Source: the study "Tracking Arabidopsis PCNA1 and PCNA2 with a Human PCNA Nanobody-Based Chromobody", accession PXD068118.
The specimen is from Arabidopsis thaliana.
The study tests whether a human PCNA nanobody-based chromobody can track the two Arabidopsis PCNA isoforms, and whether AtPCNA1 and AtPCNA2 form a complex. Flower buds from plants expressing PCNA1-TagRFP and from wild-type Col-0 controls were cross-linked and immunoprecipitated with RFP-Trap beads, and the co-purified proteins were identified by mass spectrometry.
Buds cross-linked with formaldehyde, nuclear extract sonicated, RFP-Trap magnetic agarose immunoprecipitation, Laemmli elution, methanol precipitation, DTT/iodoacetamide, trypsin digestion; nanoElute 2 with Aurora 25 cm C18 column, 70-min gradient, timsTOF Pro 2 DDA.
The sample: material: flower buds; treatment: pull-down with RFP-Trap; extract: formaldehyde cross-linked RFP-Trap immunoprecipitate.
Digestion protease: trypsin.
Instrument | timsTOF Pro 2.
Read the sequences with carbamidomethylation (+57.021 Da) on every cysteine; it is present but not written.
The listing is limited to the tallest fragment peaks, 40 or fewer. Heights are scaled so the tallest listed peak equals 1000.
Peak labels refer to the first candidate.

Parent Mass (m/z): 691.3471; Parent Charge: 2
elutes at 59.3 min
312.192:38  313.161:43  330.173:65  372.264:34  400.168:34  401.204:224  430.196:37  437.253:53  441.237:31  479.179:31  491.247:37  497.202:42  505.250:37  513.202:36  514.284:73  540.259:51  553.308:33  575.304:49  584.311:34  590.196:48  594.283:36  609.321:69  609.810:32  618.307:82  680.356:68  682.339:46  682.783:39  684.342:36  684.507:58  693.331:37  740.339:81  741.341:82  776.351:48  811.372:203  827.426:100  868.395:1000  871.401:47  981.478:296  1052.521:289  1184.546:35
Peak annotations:
  740.34 y6
  811.37 y7 +A
  868.40 y8 +G
  981.48 y9 +I
  491.25 y9++
  1052.52 y10 +A
  401.20 b4
  514.28 b5 +I
  553.31 b6-H2O
  682.34 precursor-H2O++
Putative peptide: DTIAIGAFSAMER (highly likely)
Calculated monoisotopic mass: 1380.6708 Da
Precursor error: +6.4 ppm
Share of listed intensity explained: 61%
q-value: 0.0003
Order taken from the database: D1-I3, F8-R13